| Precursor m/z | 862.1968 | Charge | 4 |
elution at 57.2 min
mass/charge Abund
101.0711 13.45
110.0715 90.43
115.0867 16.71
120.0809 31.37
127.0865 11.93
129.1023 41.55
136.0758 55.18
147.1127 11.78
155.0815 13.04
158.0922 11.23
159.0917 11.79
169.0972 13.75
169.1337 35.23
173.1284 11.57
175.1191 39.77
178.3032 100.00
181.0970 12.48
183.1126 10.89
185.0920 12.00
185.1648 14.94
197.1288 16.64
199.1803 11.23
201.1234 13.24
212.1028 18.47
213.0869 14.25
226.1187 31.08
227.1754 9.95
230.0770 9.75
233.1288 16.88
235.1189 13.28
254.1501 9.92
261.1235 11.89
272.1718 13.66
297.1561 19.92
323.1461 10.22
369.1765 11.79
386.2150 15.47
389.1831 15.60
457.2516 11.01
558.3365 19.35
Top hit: QGHPDEAPYNAIHVGAAAPTLPQALVEQLAPGGR [0.60]
Measured neutral mass: 3444.758 Da
Assignments:
110.0715: Imm-H
136.0758: Imm-Y
175.1191: y1
226.1187: int. APG
297.1561: int. PQA
212.1028: int. PGG
386.2150: y4
101.0711: a1
158.0922: a2
457.2516: y5
323.1461: b3

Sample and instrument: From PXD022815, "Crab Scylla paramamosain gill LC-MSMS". The sample was taken from Scylla paramamosain. The digesting enzyme was trypsin. Fragmentation by HCD; spectra measured on Orbitrap Fusion Lumos.